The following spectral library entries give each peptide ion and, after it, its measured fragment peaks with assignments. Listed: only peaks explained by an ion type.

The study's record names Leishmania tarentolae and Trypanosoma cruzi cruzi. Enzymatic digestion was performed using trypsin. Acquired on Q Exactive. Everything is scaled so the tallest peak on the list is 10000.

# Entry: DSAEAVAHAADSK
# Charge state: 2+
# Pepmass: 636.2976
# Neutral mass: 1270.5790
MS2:
(102.055 709) E immonium
(110.071 893) H immonium
(129.102 2649) y1-H2O+
(130.087 847) y1-NH3+
(147.113 2305) y1+
(159.077 646) int SA
(171.111 558) int AV
(175.071 3167) a2+
(185.055 5132) b2-H2O+
(201.086 4246) int AE
(203.066 3574) b2+
(209.102 1042) int AH
(216.134 1434) y2-H2O+
(234.144 10000) y2+
(256.092 8447) b3-H2O+
(272.123 1713) int AEA
(274.103 2607) b3+
(280.139 1094) int AHA
(288.120 1083) int SAE
(349.172 797) y3+
(359.154 565) int SAEA
(385.138 731) b4-H2O+
(395.166 1371) int HAAD
(403.145 3777) b4+
(420.208 1919) y4+
(435.228 802) y9++
(456.170 1804) b5-H2O+
(474.181 2732) b5+
(490.742 837) y10-H2O++
(491.245 3413) y5+
(499.750 850) y10++
(535.265 1840) y11++
(573.251 1013) b6+
(628.304 5142) y6+
(699.341 8979) y7+
(798.409 6392) y8+
(852.378 873) b9+
(869.443 7603) y9+
(923.413 1263) b10+
(980.474 679) y10-H2O+
(998.492 3535) y10+
(1038.449 3171) b11+
$$$$
How sure: near certain, 99%

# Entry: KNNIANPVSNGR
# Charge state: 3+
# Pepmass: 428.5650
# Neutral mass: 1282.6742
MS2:
(112.087 252) R-NH3 immonium
(158.093 443) y1-NH3+
(169.134 3335) int PV-CO
(175.119 1022) y1+
(186.088 643) int AN
(197.129 437) int PV
(200.140 195) int NI-CO
(215.114 242) y2-NH3+
(228.134 251) int NI
(229.094 382) int NN
(232.141 294) y2+
(315.173 569) y6++
(329.158 414) y3-NH3+
(340.163 620) b3-NH3+
(342.177 524) int NNI
(346.183 673) y3+
(357.189 901) b3+
(413.219 223) int NNIA
(416.189 411) y4-NH3+
(433.216 10000) y4+
(442.278 451) a4+
(453.247 502) b4-NH3+
(470.273 1758) b4+
(513.315 362) a5+
(524.282 373) b5-NH3+
(532.286 2195) y5+
(541.310 1613) b5+
(627.359 272) a6+
(629.337 2786) y6+
(638.326 1685) b6-NH3+
(655.355 2996) b6+
(743.381 298) y7+
$$$$
How sure: near certain, 99%

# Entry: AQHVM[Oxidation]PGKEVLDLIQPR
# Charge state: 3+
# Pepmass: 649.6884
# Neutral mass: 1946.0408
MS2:
(175.119 3742) y1+
(255.145 2995) y2-NH3+
(272.173 3463) y2+
(337.161 3842) b3+
(342.204 2379) int EVL
(513.315 5047) y4+
(624.373 3977) int PGKEVL
(626.406 3549) y5+
(741.428 10000) y6+
(854.508 9543) y7+
(953.572 3381) y8+
$$$$
How sure: near certain, 98%